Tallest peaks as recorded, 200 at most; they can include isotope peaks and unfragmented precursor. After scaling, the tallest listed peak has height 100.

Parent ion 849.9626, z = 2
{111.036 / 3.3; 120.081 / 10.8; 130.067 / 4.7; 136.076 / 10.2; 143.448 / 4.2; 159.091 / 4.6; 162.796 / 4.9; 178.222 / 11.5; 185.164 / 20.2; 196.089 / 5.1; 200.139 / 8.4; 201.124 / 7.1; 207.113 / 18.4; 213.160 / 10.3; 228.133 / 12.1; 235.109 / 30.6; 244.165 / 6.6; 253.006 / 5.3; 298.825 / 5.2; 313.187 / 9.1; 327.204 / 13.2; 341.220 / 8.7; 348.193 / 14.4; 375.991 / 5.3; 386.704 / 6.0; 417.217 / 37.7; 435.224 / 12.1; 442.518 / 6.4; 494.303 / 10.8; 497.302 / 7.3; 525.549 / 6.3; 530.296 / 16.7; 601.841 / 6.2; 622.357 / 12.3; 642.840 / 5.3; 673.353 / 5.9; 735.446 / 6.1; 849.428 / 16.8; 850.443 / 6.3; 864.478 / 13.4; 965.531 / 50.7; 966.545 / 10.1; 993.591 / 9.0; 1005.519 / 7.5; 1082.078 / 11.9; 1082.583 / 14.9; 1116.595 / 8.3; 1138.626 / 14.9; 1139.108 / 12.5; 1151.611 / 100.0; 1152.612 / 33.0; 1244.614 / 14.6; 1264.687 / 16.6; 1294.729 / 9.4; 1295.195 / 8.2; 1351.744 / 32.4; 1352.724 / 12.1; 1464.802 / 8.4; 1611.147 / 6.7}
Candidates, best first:
#1 AYLSIWTELQAYIK (confident)
Modifications: none | Molecular formula: C82H123N17O22 | Precursor error: +4.6 ppm | Source protein: Adenylyl cyclase-associated protein 1 (Cap1, P40124) | Taxon: Mus musculus | Measured neutral mass: 1697.911 Da
Fragment assignments: y4 = 494.303, y5 = 622.357, y6 = 735.446, y7 = 864.478, y8 = 965.531, y9 = 1151.611, y10 = 1264.687, y11 = 1351.744, y12 = 1464.802, b2 = 235.109, b3 = 348.193, b4 = 435.224, b4-H2O = 417.217, b5-H2O = 530.296, a2 = 207.113, int(LS) = 201.124, int(LQA) = 313.187, imm(Y) = 136.076, imm(W) = 159.091, y9 isotope = 1152.612

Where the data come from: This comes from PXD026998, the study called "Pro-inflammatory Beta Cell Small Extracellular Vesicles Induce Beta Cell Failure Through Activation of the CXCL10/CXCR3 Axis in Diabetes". This sample is of Mus musculus origin. Recorded for this sample: strain: MIN6; material: small extracellular vesicles from beta cells. Digestion of the proteins employed trypsin. Which instrument and fragmentation? Orbitrap Fusion Lumos and HCD.